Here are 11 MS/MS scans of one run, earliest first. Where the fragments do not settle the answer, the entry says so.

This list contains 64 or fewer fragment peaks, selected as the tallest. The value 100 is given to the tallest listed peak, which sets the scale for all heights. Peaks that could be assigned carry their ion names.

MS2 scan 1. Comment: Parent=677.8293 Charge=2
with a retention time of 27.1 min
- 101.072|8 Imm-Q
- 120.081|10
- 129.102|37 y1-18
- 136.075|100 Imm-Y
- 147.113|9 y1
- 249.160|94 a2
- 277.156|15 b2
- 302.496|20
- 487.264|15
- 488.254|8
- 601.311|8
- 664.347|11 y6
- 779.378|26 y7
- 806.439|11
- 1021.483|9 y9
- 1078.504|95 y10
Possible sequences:
1. IYGNQDTSSQ[Deamidated]LK (prob. 80%)

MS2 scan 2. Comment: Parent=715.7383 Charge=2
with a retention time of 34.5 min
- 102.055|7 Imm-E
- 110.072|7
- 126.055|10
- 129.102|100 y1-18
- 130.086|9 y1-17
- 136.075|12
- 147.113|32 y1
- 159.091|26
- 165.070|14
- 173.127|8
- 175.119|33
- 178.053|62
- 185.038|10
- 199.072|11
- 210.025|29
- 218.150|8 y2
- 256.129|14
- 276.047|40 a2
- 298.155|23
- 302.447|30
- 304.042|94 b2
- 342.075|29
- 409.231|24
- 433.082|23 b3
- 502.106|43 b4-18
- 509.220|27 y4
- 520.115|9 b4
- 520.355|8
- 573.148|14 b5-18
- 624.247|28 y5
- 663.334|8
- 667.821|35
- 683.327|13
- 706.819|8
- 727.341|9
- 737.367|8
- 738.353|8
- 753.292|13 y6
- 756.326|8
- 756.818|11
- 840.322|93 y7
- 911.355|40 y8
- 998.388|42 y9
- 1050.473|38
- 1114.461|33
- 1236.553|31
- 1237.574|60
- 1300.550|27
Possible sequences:
1. C[Pyro-carbamidomethyl]C[Carbamidomethyl]ESASEDC[Carbamidomethyl]MAK (prob. 90%)
PTMs: cyclised carbamidomethylation on C1, carbamidomethylation on C2 and carbamidomethylation on C9; Monoisotopic mass: 1429.4618 Da; Backbone bonds with an ion: 9 of 11; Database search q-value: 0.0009; Protein match: Vitamin D-binding protein (GC, P02774); Protein's organism: Homo sapiens; Order not shown by the fragments: C1-C2, C9-M10

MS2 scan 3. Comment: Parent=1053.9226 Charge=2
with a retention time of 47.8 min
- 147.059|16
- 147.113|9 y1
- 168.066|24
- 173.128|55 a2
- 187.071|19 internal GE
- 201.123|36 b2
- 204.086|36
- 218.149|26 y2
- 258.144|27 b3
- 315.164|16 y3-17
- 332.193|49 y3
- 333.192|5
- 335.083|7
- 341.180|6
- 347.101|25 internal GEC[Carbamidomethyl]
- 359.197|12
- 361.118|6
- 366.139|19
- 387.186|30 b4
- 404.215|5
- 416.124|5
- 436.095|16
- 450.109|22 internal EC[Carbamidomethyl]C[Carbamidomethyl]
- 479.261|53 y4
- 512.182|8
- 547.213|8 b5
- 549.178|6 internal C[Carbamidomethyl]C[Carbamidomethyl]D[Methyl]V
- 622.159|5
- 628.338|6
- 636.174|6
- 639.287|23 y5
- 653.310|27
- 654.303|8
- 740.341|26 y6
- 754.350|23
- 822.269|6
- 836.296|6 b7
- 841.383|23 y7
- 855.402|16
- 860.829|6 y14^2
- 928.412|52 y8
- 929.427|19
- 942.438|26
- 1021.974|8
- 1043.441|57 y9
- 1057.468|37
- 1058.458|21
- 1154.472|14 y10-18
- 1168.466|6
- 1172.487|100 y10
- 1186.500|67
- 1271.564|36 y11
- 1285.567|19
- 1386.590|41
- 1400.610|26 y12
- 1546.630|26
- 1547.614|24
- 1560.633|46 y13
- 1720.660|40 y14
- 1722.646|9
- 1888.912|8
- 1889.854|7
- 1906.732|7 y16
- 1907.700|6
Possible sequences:
1. SLGEC[Carbamidomethyl]C[Carbamidomethyl]D[Methyl]VEDSTTC[Carbamidomethyl]FNAK (prob. 55%)
2. SLGEC[Carbamidomethyl]C[Carbamidomethyl]DVE[Methyl]DSTTC[Carbamidomethyl]FNAK (prob. 20%)
3. SLGEC[Carbamidomethyl]C[Carbamidomethyl]DVED[Methyl]STTC[Carbamidomethyl]FNAK (prob. 5%)
The site of the modification is ambiguous.
Protein match: Vitamin D-binding protein (GC, P02774); Protein's organism: Homo sapiens

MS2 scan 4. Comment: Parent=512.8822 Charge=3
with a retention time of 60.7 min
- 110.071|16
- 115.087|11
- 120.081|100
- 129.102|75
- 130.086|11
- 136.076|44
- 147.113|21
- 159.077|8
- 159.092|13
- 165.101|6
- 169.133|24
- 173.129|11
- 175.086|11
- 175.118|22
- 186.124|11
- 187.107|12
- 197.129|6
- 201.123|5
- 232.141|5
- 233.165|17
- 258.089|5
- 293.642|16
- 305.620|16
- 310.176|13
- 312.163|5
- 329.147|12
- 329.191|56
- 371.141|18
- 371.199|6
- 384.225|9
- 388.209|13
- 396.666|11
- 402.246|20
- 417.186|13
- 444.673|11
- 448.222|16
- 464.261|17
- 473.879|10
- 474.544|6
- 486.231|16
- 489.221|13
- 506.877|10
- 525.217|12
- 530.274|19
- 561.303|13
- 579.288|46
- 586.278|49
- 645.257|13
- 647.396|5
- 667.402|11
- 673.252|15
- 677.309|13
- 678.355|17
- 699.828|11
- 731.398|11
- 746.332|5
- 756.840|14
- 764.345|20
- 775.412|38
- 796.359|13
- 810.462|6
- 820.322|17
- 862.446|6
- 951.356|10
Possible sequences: no reliable match

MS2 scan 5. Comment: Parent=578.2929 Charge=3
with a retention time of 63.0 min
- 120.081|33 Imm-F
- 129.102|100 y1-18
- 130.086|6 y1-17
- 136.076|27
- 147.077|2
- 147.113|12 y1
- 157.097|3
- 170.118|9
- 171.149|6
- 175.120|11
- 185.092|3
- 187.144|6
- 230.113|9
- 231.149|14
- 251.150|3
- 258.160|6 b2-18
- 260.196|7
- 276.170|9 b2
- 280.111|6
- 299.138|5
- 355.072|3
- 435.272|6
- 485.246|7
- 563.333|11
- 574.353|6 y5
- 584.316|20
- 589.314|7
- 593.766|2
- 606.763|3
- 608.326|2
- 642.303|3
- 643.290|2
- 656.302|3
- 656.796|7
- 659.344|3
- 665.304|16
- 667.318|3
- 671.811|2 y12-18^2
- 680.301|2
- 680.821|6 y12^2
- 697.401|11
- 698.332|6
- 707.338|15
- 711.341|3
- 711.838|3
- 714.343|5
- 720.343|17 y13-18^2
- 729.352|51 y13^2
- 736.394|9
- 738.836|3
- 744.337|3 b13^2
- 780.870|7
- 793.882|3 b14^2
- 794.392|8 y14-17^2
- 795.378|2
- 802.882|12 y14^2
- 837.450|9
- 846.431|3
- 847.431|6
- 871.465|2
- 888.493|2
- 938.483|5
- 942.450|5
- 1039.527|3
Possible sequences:
1. KFPSGTFEQVSQLVK with a potassium ion in place of a proton (+37.956 Da); the site is not settled (prob. 40%)

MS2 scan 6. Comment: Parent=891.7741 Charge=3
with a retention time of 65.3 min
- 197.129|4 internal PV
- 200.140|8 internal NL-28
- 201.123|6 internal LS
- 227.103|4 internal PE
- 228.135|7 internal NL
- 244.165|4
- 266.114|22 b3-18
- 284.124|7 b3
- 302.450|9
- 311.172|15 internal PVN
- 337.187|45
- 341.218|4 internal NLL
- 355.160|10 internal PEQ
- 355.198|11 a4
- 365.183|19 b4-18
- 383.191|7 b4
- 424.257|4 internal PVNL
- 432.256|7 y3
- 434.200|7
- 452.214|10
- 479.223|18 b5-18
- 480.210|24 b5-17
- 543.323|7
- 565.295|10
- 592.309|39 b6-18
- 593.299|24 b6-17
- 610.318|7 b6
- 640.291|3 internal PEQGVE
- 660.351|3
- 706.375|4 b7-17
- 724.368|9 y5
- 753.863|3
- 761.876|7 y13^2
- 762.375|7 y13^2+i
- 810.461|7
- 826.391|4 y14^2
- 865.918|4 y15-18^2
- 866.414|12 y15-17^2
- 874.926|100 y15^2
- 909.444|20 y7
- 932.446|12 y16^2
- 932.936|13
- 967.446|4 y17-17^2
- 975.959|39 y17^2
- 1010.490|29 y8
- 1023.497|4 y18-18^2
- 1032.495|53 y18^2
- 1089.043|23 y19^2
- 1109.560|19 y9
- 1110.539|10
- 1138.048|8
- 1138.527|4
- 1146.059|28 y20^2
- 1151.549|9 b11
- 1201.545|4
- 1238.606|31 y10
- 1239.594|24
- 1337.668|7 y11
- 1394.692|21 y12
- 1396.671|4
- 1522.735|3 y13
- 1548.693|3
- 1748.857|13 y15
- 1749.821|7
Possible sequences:
1. Q[Deamidated]GPVNLLSDPEQGVEVTGQYEREK (prob. 95%)
PTMs: deamidation on Q1; Monoisotopic mass: 2672.2930 Da; Backbone bonds with an ion: 17 of 23; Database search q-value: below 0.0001; Protein match: Inter-alpha-trypsin inhibitor heavy chain H4 (ITIH4, Q14624); Protein's organism: Homo sapiens; Order not shown by the fragments: Q1-P3, G18-Q19, Y20-E21, R22-K24

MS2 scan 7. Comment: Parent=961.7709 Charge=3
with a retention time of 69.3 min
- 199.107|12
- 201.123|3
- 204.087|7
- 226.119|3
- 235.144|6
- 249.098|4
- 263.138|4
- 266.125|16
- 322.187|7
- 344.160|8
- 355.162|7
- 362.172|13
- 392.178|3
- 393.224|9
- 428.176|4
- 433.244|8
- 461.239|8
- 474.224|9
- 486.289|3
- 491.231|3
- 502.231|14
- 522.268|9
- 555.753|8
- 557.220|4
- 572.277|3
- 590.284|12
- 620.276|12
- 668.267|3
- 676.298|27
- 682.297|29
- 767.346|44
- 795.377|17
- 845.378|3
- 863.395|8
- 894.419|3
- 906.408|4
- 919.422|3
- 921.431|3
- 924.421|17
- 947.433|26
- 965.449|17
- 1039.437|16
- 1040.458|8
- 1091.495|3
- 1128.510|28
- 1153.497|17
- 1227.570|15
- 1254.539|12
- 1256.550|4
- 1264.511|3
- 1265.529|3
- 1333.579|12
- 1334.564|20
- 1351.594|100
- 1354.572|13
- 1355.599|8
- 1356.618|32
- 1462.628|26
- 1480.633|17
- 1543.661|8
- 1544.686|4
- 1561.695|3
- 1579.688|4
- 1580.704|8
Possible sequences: unidentified

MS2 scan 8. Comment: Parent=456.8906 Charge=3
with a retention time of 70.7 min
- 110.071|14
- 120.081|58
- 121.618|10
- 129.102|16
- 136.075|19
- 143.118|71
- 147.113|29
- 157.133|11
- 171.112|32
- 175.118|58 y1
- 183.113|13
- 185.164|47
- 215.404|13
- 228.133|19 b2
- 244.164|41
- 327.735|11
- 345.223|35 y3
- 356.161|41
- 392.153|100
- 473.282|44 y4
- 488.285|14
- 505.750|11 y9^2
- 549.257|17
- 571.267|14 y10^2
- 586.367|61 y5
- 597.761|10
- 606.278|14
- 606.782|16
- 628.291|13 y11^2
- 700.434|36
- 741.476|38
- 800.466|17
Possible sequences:
1. LNMGITDLQGLR and a calcium ion in place of two protons (+37.947 Da), position not fixed by the fragments (prob. 90%)

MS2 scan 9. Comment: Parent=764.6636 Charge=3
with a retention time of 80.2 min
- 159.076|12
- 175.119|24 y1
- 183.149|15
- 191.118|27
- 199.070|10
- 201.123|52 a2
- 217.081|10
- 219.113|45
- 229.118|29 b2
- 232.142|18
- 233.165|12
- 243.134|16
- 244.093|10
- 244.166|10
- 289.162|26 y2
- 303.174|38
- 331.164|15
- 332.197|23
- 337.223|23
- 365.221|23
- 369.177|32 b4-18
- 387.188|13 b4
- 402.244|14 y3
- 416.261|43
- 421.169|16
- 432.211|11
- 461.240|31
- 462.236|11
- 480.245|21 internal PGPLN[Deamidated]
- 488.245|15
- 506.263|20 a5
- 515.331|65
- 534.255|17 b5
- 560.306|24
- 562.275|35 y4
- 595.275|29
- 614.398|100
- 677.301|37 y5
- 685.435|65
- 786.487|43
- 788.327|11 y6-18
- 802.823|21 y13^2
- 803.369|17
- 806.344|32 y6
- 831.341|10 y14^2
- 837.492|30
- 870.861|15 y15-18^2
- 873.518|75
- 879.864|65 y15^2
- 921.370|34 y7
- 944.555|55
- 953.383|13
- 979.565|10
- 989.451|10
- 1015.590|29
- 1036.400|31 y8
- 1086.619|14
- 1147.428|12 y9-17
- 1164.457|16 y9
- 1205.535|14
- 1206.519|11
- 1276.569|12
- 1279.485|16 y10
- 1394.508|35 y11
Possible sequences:
1. DLTGFPGPLN[Deamidated]DQDN[Deamidated]EDC[Carbamidomethyl]INR (prob. 98%)
PTMs: deamidation on N10, deamidation on N14 and carbamidomethylation on C17; Monoisotopic mass: 2290.9648 Da; Backbone bonds with an ion: 16 of 19; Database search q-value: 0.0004; Protein match: Alpha-2-macroglobulin (A2M, P01023); Protein's organism: Homo sapiens; Order not shown by the fragments: D1-L2, T3-G4, P8-L9

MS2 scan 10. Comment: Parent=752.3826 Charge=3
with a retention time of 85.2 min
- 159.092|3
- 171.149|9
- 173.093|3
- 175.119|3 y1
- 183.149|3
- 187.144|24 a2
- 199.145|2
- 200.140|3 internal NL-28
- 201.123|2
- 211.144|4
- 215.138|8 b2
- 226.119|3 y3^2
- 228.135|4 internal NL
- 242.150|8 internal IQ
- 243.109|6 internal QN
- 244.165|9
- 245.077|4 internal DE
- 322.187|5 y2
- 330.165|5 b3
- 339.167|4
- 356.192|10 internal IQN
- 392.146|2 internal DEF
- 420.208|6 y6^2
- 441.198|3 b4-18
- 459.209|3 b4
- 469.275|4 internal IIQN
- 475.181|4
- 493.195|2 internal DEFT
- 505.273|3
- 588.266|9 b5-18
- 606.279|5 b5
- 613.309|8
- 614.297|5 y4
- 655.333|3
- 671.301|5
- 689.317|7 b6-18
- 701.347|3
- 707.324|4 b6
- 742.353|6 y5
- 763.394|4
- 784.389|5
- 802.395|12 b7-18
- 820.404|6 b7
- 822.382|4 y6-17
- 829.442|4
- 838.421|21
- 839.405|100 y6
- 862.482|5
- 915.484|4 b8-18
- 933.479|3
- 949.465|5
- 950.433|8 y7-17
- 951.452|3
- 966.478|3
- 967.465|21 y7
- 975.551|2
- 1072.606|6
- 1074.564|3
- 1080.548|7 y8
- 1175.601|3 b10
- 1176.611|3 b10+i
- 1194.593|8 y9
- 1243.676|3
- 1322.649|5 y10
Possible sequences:
1. TLDEFTIIQNLQPQYQ[Deamidated]FR (prob. 50%)
2. TLDEFTIIQNLQPQ[Deamidated]YQFR (prob. 50%)
The site of the modification is ambiguous.
Protein match: Complement C1r subcomponent (C1R, P00736); Protein's organism: Homo sapiens

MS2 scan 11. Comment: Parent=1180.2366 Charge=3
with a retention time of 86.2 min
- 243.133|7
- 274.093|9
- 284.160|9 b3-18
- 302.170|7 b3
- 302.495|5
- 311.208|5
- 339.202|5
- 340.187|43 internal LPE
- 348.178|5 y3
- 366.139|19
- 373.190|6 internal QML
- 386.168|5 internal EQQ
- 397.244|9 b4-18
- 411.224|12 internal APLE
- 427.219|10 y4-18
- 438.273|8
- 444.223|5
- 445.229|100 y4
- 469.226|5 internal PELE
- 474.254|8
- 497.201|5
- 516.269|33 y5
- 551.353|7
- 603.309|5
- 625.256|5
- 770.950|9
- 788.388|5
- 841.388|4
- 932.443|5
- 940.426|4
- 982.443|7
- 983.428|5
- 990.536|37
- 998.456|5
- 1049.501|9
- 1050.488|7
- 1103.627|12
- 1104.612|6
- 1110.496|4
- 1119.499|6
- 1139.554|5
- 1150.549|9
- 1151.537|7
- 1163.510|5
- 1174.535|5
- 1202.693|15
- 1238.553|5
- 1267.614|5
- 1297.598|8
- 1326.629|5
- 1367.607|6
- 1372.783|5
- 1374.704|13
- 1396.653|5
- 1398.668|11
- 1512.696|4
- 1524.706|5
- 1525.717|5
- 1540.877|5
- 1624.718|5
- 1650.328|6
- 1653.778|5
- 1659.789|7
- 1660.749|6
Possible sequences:
1. TLSLPELEQQQEQQQEQQQEQVQMLAPLES picked at isotope +1 (prob. 10%)
2. TLSLPELEQQ[Deamidated]QEQQQEQQQEQVQMLAPLES (prob. 10%)
3. TLSLPELEQQQ[Deamidated]EQQQEQQQEQVQMLAPLES (prob. 10%)
4. TLSLPELEQ[Deamidated]QQEQQQEQQQEQVQMLAPLES (prob. 5%)

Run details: The sample was sourced from Homo sapiens. Sample details: material: depleted plasma; treatment: adalimumab; clinical group: axial spondyloarthritis, non-responder. The digest was prepared with trypsin. Which instrument? Q Exactive HF.